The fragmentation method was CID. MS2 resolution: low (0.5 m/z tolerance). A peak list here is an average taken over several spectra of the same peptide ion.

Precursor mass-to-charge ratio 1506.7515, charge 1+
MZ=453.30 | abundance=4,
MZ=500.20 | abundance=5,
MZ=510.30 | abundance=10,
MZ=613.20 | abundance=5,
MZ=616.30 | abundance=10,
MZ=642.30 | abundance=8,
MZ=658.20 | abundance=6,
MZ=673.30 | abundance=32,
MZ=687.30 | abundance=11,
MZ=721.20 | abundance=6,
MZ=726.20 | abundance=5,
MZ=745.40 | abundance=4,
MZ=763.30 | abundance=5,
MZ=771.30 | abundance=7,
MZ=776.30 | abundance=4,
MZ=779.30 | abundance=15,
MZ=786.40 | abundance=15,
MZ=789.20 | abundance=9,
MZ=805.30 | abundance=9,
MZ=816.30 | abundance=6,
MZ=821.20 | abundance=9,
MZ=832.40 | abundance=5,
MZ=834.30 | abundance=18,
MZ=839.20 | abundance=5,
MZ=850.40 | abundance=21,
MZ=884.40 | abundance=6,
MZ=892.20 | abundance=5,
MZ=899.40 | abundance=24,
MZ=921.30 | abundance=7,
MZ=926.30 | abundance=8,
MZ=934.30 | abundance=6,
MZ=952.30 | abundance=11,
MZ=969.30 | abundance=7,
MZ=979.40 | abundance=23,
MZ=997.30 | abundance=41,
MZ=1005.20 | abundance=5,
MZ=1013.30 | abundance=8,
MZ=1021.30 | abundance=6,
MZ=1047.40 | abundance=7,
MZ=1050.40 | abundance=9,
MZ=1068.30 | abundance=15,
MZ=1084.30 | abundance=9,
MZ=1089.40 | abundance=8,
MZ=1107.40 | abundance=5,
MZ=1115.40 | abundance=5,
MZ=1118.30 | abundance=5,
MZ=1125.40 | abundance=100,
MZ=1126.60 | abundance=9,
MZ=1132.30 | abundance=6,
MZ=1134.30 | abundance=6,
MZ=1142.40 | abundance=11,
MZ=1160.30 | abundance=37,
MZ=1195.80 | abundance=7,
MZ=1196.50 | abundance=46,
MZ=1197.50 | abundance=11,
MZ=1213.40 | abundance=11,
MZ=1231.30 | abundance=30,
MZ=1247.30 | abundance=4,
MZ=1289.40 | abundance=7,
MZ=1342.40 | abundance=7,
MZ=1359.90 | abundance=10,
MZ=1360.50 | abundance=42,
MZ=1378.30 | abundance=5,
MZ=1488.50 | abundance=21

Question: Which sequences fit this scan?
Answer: FYAPELLYYAEK (99%)

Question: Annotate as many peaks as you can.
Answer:
510.30 y4
673.30 y5
786.40 y6
816.30 b7-H2O
834.30 b7
899.40 y7
979.40 b8-H2O
997.30 b8
1125.40 y9
1126.60 y9+i
1142.40 b9-H2O
1160.30 b9
1196.50 y10
1197.50 y10+i
1213.40 b10-H2O
1231.30 b10
1360.50 b11
1488.50 p-H2O

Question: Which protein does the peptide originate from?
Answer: Albumin (Alb, P02770), residues 173 to 184.

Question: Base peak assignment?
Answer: It is y9 at m/z 1125.40: the last 9 residues (PELLYYAEK), charge 1+.